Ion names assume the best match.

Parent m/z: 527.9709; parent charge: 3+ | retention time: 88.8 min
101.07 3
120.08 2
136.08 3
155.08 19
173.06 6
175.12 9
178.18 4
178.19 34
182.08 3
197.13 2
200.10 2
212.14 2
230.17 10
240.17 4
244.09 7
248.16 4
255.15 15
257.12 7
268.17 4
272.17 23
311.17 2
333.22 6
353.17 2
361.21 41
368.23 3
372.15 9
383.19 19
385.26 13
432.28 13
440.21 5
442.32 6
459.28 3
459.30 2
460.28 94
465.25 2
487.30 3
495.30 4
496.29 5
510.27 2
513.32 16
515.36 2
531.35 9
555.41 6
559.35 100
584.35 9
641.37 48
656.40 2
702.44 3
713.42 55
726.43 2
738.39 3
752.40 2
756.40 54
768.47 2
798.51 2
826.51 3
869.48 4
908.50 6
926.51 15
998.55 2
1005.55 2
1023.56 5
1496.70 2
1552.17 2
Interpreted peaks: 175.12 y1 | 272.17 y2 | 385.26 y3 | 513.32 y4 | 584.35 y5 | 641.37 y6 | 756.40 y7 | 869.48 y8 | 926.51 y9 | 1023.56 y10 | 361.21 b1 | 460.28 b2 | 559.35 b3 | 656.40 b4 | 713.42 b5 | 826.51 b6 | 998.55 b8 | 255.15 y2-NH3 | 368.23 y3-NH3 | 495.30 y4-H2O | 496.29 y4-NH3 | 738.39 y7-H2O | 908.50 y9-H2O | 1005.55 y10-H2O | 333.22 a1 | 432.28 a2 | 531.35 a3 | 798.51 a6 | 155.08 internal-PG | 173.06 internal-DG | 197.13 internal-VP | 200.10 internal-AQ | 244.09 internal-DGA | 257.12 internal-GAQ | 268.17 internal-PGL | 372.15 internal-DGAQ | 383.19 internal-PGLD | 440.21 internal-PGLDG | 101.07 immonium Q | 230.17 cleaved tag
First choice: (+229.16)-MVVPGLDGAQIPR
Certainty: confident
Backbone bonds with an ion: 12 of 12
Protein match: Fatty acid synthase (FASN, P49327)
Taxon: Homo sapiens
Precursor neutral mass: 1580.891 Da

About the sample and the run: Sample origin: Homo sapiens. Protease for the digest: trypsin. Tandem mass spectra were obtained on Q Exactive by means of HCD fragmentation.